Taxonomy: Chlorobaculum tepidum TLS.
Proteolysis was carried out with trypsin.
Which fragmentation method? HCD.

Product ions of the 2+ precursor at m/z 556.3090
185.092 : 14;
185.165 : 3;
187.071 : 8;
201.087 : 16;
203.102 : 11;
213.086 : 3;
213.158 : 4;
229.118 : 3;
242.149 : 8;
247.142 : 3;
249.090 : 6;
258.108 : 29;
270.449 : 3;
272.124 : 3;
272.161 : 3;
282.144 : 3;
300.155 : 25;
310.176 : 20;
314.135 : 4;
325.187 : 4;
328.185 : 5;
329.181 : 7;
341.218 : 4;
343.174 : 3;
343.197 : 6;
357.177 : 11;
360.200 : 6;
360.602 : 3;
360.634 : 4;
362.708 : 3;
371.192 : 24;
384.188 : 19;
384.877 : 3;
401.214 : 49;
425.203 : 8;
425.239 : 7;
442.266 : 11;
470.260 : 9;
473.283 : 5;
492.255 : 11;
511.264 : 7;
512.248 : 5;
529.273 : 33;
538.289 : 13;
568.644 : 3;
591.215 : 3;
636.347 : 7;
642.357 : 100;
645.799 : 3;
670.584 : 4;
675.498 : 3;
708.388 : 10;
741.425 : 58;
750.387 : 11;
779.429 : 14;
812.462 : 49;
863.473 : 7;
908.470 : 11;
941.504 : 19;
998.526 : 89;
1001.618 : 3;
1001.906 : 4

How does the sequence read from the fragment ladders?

Neutral mass 1110.603 Da (precursor m/z 556.3090, 2+).

y ladder as read from the C-terminus, with water plus a proton (19.018) as the base:
y ion 401.214: +382.196 = an unassigned stretch
y ion 529.273: +128.059 = Q
y ion 642.357: +113.084 = L/I
y ion 741.425: +99.068 = V
y ion 812.462: +71.037 = A
y ion 941.504: +129.042 = E
y ion 998.526: +57.022 = G
Gap between the last y ion and the whole peptide (MH+): 113.08 = L/I

b series, read from the N-terminus, beginning at a proton (1.007):
b ion 300.155: +299.148 = a gap, perhaps L/I + W
b ion 371.192: +71.037 = A
b ion 470.260: +99.068 = V

Sequence with mass gaps: LGEAVLQ{382.196}. Any L could be I.

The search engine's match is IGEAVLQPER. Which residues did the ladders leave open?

382.196 Da is PER, whose residues add up to 382.196.
Total: 1110.603 Da calculated, 1110.603 Da from the precursor.

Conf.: 0.99
Ions assigned:
ion	m/z
y5	642.357
y9	998.526
y6	741.425
y7	812.462
y3	401.214
y4	529.273
GEA internal	258.108
b3	300.155
b4	371.192
y3-NH3	384.188
y8	941.504
EA internal	201.087
GEAV internal	357.177
a5	442.266
b5	470.260
GE internal	187.071
LQ internal	242.149
y4-H2O	511.264
a4	343.197
y4-NH3	512.248
VLQ internal	341.218
VL internal	213.158
b3-H2O	282.144
VL-CO internal	185.165
a3	272.161
Probably co-isolated: TTEAAVLDYK/2 at m/z 555.79, with b2 203.102, y2 310.176, y3 425.203, y4 538.289, y6 708.388, y7 779.429, y8 908.470